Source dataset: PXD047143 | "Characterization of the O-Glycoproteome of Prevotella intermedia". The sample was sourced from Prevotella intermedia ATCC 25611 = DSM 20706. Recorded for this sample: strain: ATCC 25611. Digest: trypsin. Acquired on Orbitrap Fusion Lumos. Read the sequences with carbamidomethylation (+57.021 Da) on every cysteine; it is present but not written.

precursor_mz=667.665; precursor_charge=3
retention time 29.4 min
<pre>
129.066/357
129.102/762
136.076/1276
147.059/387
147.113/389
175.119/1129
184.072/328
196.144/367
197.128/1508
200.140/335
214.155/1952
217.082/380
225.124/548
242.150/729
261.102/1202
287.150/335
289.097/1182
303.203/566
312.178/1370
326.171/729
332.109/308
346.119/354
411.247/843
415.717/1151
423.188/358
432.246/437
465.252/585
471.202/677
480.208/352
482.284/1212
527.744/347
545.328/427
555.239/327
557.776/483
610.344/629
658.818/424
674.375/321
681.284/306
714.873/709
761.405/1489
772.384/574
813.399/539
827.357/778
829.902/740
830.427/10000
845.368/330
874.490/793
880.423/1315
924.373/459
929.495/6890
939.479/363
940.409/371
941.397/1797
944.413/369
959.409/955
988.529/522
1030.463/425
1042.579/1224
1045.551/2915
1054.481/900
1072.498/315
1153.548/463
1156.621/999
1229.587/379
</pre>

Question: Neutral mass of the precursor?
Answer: The m/z less the proton mass (1.00728), all multiplied by 3, is 1999.973 Da.

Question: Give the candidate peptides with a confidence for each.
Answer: QLTN[Deamidated]DGSQNIVYGQAVHR - secure, 99%

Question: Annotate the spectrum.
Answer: 175.119 (y1), 312.178 (y2), 411.247 (y3), 482.284 (y4), 610.344 (y5), 830.427 (y7), 415.717 (y7++), 929.495 (y8), 465.252 (y8++), 1042.579 (y9), 1156.621 (y10), 714.873 (y13++), 772.384 (y14++), 829.902 (y15++), 880.423 (y16++), 242.150 (b2), 845.368 (b8), 959.409 (b9), 1072.498 (b10), 813.399 (y7-NH3), 225.124 (b2-NH3), 326.171 (b3-NH3), 555.239 (b5-H2O), 827.357 (b8-H2O), 941.397 (b9-H2O), 1054.481 (b10-H2O), 1153.548 (b11-H2O), 214.155 (a2), 217.082 (internal TN[Deamidated]), 332.109 (internal TN[Deamidated]D), 136.076 (Imm-Y)

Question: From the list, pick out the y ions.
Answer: y1, y2, y3, y4, y5, y7, y8, y9, y10, y13, y14, y15 and y16.

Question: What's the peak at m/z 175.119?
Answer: The ion y1 gives the peak at m/z 175.119; it corresponds to the last residue (R), charge 1+.